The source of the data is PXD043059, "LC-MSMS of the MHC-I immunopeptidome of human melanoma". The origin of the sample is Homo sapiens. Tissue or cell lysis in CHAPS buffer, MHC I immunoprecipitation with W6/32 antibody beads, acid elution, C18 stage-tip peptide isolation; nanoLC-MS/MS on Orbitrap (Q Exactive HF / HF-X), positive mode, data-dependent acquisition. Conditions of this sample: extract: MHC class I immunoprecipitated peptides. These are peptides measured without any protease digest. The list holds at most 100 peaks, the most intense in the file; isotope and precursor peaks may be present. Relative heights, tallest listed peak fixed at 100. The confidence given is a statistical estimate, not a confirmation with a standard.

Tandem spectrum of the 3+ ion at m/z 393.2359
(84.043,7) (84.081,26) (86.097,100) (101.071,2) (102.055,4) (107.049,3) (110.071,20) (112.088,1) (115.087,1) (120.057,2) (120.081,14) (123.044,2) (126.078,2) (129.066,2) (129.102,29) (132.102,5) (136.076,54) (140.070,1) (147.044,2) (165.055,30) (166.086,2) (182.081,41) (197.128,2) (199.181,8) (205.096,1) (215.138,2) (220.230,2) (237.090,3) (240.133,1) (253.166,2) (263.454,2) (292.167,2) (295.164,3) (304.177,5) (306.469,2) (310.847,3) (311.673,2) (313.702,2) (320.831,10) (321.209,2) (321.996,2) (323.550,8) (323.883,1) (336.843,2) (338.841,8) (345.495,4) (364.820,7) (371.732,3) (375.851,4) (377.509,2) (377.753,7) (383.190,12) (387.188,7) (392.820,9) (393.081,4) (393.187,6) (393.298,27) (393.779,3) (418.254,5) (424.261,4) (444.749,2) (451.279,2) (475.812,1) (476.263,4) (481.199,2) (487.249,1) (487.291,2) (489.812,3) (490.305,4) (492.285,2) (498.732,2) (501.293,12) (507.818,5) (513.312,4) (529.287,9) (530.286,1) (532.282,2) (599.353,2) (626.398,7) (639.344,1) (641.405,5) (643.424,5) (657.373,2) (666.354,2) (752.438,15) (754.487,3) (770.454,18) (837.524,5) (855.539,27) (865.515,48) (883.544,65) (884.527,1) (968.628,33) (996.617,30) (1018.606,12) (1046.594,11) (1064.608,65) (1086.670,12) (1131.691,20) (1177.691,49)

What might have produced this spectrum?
{"LLRKDKELY": 0.98}

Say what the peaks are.
84.043 imm E-18 | 84.081 imm K-17 | 86.097 imm L/I | 102.055 imm E | 112.088 imm R-17 | 136.076 imm Y | 182.081 y1 | 199.181 a2 | 295.164 y2 | 313.702 b5^2 | 377.753 b6^2 | 476.263 y7^2 | 489.812 b8-18^2 | 490.305 b8-17^2 | 513.312 internal LRKD | 626.398 b5 | 754.487 b6 | 855.539 a7 | 865.515 b7-18 | 883.544 b7 | 968.628 a8 | 996.617 b8 | 1046.594 y8-18 | 1064.608 y8 | 1177.691 precursor